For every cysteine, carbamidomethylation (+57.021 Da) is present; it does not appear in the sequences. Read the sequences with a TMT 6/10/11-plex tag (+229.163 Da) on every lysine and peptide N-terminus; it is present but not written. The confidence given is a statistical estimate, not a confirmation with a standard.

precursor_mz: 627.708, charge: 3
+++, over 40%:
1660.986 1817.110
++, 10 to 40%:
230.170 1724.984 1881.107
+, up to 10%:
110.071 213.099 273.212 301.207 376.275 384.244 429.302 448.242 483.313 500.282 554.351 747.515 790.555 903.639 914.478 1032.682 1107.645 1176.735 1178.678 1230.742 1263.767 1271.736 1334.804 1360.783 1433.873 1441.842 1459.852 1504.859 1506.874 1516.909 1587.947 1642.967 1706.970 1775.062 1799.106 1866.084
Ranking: {"AM(ox)VASGSELGKK": "good"}
Explained intensity: 30% | From protein: Adenylate kinase 2, mitochondrial (AK2, P54819) | Species: Homo sapiens | Measured neutral mass: 1880.102 Da
Peaks accounted for: 230.170 = whole tag; 273.212 = a1; 301.207 = b1; 376.275 = y1; 384.244 = b2-CH4SO; 448.242 = b2; 483.313 = b3-CH4SO; 554.351 = b4-CH4SO; 790.555 = y3; 903.639 = y4; 914.478 = b8-CH4SO; 1032.682 = y5; 1176.735 = y7; 1263.767 = y8; 1334.804 = y9; 1433.873 = y10; 1441.842 = b11-CH4SO; 1516.909 = y11-CH4SO; 1881.107 = prec

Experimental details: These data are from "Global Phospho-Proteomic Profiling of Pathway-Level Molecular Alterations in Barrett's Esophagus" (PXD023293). Sample species: Homo sapiens. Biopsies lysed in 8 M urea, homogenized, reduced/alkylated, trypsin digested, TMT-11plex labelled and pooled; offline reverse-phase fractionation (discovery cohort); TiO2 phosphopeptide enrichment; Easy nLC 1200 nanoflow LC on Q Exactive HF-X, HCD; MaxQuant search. Recorded for this sample: material: esophageal biopsy; multiplexed: Barrett's esophagus, paired adjacent normal and non-Barrett's control biopsies. The sample was digested using trypsin. Spectrometer: Q Exactive HF-X. Note that fragments of known charge are reported as if singly charged.